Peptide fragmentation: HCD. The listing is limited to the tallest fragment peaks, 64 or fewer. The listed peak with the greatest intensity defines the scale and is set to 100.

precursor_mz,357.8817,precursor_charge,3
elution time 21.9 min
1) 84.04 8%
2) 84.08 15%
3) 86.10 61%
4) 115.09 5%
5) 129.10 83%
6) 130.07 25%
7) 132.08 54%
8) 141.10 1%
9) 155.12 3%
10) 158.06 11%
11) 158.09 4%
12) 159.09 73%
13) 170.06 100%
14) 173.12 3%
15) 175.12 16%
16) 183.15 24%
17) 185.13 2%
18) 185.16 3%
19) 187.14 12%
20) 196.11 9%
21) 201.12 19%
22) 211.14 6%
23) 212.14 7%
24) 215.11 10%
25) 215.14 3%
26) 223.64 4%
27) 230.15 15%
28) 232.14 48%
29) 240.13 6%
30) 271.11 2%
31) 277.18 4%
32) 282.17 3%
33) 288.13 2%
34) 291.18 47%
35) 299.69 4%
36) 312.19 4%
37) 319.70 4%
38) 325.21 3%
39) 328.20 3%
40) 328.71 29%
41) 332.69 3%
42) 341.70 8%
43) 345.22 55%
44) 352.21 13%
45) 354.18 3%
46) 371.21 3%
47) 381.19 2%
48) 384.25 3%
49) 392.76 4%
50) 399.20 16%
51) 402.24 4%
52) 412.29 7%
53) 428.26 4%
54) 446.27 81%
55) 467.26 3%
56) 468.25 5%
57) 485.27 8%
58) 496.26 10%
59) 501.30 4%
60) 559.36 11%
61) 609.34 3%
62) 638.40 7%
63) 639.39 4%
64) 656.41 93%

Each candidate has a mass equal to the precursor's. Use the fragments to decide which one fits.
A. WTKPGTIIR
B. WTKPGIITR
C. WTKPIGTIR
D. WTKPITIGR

Pick D, WTKPITIGR.

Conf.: 99%
Fragment assignments: 84.08 = Imm-K-NH3, 86.10 = Imm-L/I, 158.09 = y1-NH3, 159.09 = Imm-W, 173.12 = y3++, 175.12 = y1, 183.15 = int. PI-CO, 187.14 = int. IT-CO, 211.14 = int. PI, 212.14 = int. TK-H2O, 215.11 = y2-NH3, 215.14 = int. IT, 223.64 = y4++, 230.15 = int. TK, 232.14 = y2, 288.13 = b2, 312.19 = int. PIT, 319.70 = y6-H2O++, 328.20 = y3-NH3, 328.71 = y6++, 345.22 = y3, 352.21 = prec-NH3+++, 384.25 = y7-NH3++, 392.76 = y7++, 399.20 = b3-NH3, 428.26 = y4-H2O, 446.27 = y4, 496.26 = b4-NH3, 559.36 = y5, 609.34 = b5-NH3, 638.40 = y6-H2O, 656.41 = y6